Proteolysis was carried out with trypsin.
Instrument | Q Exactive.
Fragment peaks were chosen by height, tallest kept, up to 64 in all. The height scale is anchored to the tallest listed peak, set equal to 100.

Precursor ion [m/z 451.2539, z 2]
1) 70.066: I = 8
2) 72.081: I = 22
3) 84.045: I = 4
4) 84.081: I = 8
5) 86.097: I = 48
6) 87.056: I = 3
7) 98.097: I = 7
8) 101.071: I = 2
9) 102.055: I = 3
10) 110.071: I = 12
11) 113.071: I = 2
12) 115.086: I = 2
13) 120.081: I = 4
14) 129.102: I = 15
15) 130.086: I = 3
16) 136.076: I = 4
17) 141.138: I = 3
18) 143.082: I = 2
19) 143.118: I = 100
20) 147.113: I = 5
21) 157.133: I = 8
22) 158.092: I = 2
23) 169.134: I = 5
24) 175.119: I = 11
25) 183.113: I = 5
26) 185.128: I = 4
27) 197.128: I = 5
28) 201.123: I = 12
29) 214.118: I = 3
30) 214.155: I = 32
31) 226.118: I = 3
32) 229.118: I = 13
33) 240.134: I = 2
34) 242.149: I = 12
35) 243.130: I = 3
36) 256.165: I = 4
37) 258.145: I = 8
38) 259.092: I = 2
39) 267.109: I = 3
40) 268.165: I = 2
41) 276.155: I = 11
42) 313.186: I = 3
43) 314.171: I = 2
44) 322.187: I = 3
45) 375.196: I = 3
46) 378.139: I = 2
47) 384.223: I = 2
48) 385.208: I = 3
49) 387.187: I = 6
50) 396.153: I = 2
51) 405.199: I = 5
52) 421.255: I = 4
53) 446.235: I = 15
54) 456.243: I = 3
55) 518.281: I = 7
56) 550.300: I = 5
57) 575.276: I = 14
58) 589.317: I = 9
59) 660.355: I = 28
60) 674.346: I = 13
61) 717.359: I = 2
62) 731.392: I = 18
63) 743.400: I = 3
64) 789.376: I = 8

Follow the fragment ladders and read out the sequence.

The neutral mass calculated from the precursor m/z 451.2539 and charge 2+ is 900.493 Da.

y series | from C-terminus | start H2O + H+ (19.018):
y1 147.113: +128.095 = K
y2 276.155: +129.042 = E
y3 405.199: +129.044 = E
y4 518.281: +113.082 = L/I
y5 589.317: +71.036 = A
y6 660.355: +71.038 = A
y7 731.392: +71.037 = A
Remainder from the last y ion to MH+: 170.11 = L/I with the terminal +57.02

The b-ion series, read from the N-terminus, with a start of 1.007 (one proton):
b2 242.149: +241.142 = a gap that could be L/I + Q
b3 313.186: +71.037 = A
b4 384.223: +71.037 = A

The peptide [Carbamidomethyl]-LAAALEEK is the match, with a theoretical mass of 900.492 Da. Caveat: nothing in these steps tells L from I.

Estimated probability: 0.85
Annotation:
84.045  E-H2O immonium
84.081  K-NH3 immonium
86.097  L/I immonium
102.055  E immonium
115.086  int. AA-CO
129.102  y1-H2O
130.086  y1-NH3
143.082  int. AA
143.118  a1
147.113  y1
157.133  int. AL-CO
185.128  int. AL
214.118  int. AAA
214.155  a2
242.149  b2
256.165  int. AAL
258.145  y2-H2O
259.092  int. EE
276.155  y2
313.186  b3
314.171  int. ALE
384.223  b4
385.208  int. AALE
387.187  y3-H2O
405.199  y3
518.281  y4
589.317  y5
660.355  y6
731.392  y7